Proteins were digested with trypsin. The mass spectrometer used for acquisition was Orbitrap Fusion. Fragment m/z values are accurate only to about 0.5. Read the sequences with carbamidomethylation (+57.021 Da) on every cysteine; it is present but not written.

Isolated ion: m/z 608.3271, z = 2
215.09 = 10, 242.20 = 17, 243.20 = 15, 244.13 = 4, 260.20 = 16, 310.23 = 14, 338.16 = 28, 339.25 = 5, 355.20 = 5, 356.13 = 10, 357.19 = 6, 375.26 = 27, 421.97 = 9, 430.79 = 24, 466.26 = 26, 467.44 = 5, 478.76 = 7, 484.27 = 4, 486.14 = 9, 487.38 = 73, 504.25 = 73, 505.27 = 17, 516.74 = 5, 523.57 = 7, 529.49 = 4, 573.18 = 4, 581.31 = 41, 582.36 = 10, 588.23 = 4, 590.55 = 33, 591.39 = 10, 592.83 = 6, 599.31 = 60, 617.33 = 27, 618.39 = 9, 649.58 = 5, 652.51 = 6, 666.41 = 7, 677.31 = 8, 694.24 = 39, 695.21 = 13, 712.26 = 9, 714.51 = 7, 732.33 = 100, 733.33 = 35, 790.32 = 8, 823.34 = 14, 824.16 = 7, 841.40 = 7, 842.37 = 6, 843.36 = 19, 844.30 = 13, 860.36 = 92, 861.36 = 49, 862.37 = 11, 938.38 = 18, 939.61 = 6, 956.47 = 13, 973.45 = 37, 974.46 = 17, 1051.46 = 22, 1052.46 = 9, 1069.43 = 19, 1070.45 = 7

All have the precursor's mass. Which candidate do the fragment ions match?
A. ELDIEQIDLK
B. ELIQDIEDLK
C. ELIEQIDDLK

The answer is ELIQDIEDLK, option B.

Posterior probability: 0.99
Peak identities:
mz,ion
215.09,a2
242.20,y2-H2O
260.20,y2
338.16,b3-H2O
356.13,b3
375.26,y3
430.79,y7++
466.26,b4-H2O
467.44,b4-H2O M+1
484.27,b4
487.38,y8++
504.25,y4
505.27,y4 M+1
581.31,b5-H2O
582.36,b5-H2O M+1
617.33,y5
618.39,y5 M+1
712.26,b6
732.33,y6
733.33,y6 M+1
823.34,b7-H2O
824.16,b7-H2O M+1
841.40,b7
843.36,y7-NH3
844.30,y7-NH3 M+1
860.36,y7
861.36,y7 M+1
938.38,b8-H2O
956.47,b8
973.45,y8
974.46,y8 M+1
1051.46,b9-H2O
1069.43,b9
1070.45,b9 M+1